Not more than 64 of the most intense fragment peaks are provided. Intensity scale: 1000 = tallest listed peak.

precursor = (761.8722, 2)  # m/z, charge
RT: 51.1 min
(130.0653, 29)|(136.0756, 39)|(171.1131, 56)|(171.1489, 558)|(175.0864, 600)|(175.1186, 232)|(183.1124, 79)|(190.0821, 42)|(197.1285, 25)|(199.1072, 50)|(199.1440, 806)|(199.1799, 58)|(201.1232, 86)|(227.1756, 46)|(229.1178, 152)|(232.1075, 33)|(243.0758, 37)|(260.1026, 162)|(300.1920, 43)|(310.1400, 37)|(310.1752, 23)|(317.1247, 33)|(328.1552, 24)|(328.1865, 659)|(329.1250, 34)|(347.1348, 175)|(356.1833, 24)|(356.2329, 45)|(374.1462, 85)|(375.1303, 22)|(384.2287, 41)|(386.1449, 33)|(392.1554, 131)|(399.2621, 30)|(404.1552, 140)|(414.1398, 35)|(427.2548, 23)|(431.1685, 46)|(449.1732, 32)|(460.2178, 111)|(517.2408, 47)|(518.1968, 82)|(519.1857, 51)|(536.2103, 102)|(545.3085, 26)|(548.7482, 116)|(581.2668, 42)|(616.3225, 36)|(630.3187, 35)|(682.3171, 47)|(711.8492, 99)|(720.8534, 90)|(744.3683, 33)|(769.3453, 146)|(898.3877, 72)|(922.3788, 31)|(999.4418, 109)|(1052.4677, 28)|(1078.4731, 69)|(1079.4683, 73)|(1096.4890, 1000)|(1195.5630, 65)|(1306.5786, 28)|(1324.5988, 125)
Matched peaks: y1 = 175.12, y5 = 581.27, y6 = 682.32, y7 = 769.35, y8 = 898.39, y9 = 999.44, y10 = 1096.49, y10^2+ = 548.75, y11 = 1195.56, y12 = 1324.60, b2 = 199.14, b3 = 328.19, b4 = 427.25, y10-H2O = 1078.47, y10-NH3 = 1079.47, y12-H2O = 1306.58, b3-H2O = 310.18, a2 = 171.15, a3 = 300.19, a4 = 399.26, int(PT-CO) = 171.11, int(VP) = 197.13, int(PT) = 199.11, int(VE-CO) = 201.12, int(VE) = 229.12
Sequences that fit: {"VVEVPTESTGSFDR": "very high"}
Modifications: none
Elemental formula: C65H103N17O25
Precursor mass error: -0.8 ppm
Matched intensity: 62%
Species: Salpingoeca rosetta

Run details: Proteolysis: trypsin.